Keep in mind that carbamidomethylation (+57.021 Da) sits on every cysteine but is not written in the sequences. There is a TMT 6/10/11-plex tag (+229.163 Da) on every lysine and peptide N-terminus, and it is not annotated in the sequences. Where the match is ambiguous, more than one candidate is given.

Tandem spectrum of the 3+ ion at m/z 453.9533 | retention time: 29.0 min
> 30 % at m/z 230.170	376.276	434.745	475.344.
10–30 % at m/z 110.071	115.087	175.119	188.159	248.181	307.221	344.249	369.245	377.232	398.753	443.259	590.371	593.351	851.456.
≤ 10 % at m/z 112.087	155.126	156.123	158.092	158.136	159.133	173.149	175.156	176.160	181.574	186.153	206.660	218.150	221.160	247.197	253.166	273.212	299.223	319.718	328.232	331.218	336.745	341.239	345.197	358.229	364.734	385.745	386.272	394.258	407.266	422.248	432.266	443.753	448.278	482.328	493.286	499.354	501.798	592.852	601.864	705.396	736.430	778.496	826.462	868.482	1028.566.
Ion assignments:
m/z 376.28: y1+ +K
m/z 475.34: y2+ +V
m/z 590.37: y3+ +D
m/z 705.40: y4+ +D
m/z 386.27: b1+ +R
m/z 499.35: b2+ +I
m/z 328.23: b3++ +R
m/z 385.75: b4++ +D
m/z 443.26: b5++ +D
m/z 422.25: y5-H2O++
m/z 482.33: b2-NH3+
m/z 319.72: b3-NH3++
m/z 377.23: b4-NH3++
m/z 868.48: b5-NH3+
m/z 434.75: b5-NH3++
m/z 448.28: parent-NH3+++
m/z 112.09: R-NH3 immonium
m/z 230.17: tag ion
Candidate peptides:
* RIRDDVK (very strong)
Elemental formula: C53[13C]8H108N16[15N]2O16 | Monoisotopic mass: 1358.8400 Da | Mass error: -1.4 ppm | Bond coverage: 6 of 6 | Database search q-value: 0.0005 | Protein's organism: Mus musculus

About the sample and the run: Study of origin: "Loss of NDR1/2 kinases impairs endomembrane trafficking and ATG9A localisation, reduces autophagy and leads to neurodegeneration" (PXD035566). Sample source (organism): Mus musculus. Sample details: strain: C57BL/6J background; material: hippocampus; time: postnatal day 20; extract: total proteome (phospho-enrichment flow-through), high-pH reversed-phase fraction; tmt mix: 5 control and 5 Ndr1/2 double knockout hippocampi; fraction: high-pH fraction 4. Peptides were generated by digestion with trypsin. Mass spectrometer Orbitrap Eclipse, fragmentation HCD.